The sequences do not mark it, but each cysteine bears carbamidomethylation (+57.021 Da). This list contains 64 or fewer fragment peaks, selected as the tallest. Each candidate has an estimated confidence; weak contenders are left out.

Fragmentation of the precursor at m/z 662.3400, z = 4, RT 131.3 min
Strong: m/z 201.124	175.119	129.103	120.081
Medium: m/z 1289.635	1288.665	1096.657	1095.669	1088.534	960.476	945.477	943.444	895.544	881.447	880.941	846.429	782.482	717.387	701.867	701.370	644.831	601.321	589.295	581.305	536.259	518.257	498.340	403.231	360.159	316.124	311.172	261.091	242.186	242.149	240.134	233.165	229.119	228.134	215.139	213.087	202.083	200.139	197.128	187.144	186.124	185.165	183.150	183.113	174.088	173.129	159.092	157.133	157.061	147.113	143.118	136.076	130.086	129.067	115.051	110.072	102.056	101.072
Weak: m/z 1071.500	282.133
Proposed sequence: NSNVETLKMEVISLQNEKADLDR
Est. probability: 99%
Mods: none
Chemical formula: C110H188N32O41S
Calculated monoisotopic mass: 2645.3330 Da
Mass error: -0.8 ppm
Share of listed intensity explained: 37%
Bonds covered: 14 of 22
Taxon: Homo sapiens
Residues the ladder does not order: N1-S2, V4-K8, M9-V11, L21-D22
Peak labels:
ion	m/z
y1	175.12
b2	202.08
y11 2+	644.83
y8	960.48
y3	403.23
imm(Q)	101.07
y5	589.30
imm(E)	102.06
y11	1288.67
y6	717.39
a2	174.09
y12 2+ M+1	701.87
y12 2+	701.37
y15 2+ M+1	881.45
y7	846.43
y9	1088.53
b3	316.12
y15 2+	880.94
y10 2+	601.32
y9-NH3 2+	536.26
y8-NH3	943.44
internal MEV	360.16
y4	518.26
y9-NH3	1071.50

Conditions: organism=Homo sapiens. The sample was digested using trypsin. Which fragmentation method? HCD.